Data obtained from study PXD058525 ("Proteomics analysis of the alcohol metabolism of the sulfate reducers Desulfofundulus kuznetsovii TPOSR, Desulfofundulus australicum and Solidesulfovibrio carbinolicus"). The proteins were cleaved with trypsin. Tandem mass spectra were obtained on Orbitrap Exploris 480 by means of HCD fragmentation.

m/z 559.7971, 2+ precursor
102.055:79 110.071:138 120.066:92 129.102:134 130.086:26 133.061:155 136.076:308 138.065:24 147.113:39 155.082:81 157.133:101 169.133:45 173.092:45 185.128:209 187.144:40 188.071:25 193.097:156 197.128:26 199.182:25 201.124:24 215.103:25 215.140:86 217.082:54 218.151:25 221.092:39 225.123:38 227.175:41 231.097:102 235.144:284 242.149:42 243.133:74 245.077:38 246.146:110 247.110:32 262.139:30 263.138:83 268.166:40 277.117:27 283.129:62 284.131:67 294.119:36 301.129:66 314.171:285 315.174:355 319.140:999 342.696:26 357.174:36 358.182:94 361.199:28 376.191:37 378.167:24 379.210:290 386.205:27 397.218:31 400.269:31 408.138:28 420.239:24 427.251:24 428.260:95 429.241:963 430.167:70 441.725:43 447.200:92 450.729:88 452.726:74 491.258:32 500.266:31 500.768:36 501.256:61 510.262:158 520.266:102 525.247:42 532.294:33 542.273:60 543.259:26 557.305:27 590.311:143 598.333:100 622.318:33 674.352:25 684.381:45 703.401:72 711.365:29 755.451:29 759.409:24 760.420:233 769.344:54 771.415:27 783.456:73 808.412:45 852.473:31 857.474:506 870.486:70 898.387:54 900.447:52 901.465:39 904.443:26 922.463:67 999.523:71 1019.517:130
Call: VPYRGPLSET (0.99)
Mods: none | Chemical formula: C50H79N13O16 | Bonds covered: 6 of 9 | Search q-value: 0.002 | Observed mass: 1117.580 Da
Annotation:
| m/z | ion |
|---|---|
| 102.055 | y1-H2O |
| 120.066 | y1 |
| 136.076 | imm Y |
| 169.133 | a2 |
| 197.128 | b2 |
| 231.097 | y2-H2O |
| 452.726 | y8-H2O++ |
| 491.258 | b9-H2O++ |
| 500.266 | b9++ |
| 500.768 | b9++ isotope |
| 501.256 | y9-H2O++ |
| 510.262 | y9++ |
| 755.451 | a7 |
| 759.409 | y7 |
| 783.456 | b7 |
| 852.473 | b8-H2O |
| 870.486 | b8 |
| 904.443 | y8-H2O |
| 922.463 | y8 |
| 999.523 | b9 |
| 1019.517 | y9 |